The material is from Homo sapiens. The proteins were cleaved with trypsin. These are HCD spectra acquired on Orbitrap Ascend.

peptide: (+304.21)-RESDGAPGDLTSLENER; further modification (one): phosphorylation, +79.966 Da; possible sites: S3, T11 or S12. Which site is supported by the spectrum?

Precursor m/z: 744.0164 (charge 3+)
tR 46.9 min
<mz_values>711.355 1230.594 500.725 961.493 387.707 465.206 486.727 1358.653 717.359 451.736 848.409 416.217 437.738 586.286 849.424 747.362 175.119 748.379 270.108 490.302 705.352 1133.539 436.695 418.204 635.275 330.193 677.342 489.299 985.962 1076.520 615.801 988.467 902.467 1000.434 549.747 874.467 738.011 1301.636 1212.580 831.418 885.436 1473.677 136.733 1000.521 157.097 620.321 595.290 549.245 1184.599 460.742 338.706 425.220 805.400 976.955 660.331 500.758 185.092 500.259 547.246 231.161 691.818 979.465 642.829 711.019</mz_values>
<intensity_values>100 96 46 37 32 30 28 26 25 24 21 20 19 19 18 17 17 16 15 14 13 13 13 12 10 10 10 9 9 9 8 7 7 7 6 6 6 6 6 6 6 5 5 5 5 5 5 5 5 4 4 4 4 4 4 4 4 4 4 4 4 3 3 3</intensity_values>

The peptide is (+304.21)-RES(+79.97)DGAPGDLTSLENER; the site is S3. Take b6²⁺ at 500.725, y8 at 961.493 and y11 at 1230.594: this evidence fits S3 and not T11. It is S3, and not S12, that fits b6²⁺ at 500.725, y8 at 961.493 and y11 at 1230.594.

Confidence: confident
Matched peaks:
711.36,parent-H3PO4³⁺
1230.59,y11
500.73,b6²⁺
961.49,y8
387.71,b4-H3PO4²⁺
465.21,b5²⁺
1358.65,y13
451.74,b6-H3PO4²⁺
848.41,y7
416.22,b5-H3PO4²⁺
586.29,b9-H3PO4²⁺
747.36,y6
175.12,y1
270.11,int. PGD
1133.54,y10
436.70,b4²⁺
418.20,y3
635.28,b9²⁺
330.19,b3-H3PO4²⁺
1076.52,y9
615.80,y11²⁺
902.47,b6-H3PO4
1000.43,b6
549.75,b7²⁺ 13C
738.01,parent-H2O³⁺
1301.64,y12
1212.58,y11-H2O
1473.68,y14
549.25,b7²⁺
660.33,y5
500.76,b7-H3PO4²⁺ 13C
500.26,b7-H3PO4²⁺
547.25,y4
231.16,b1²⁺
691.82,b10²⁺
979.47,b16-H3PO4²⁺
642.83,b10-H3PO4²⁺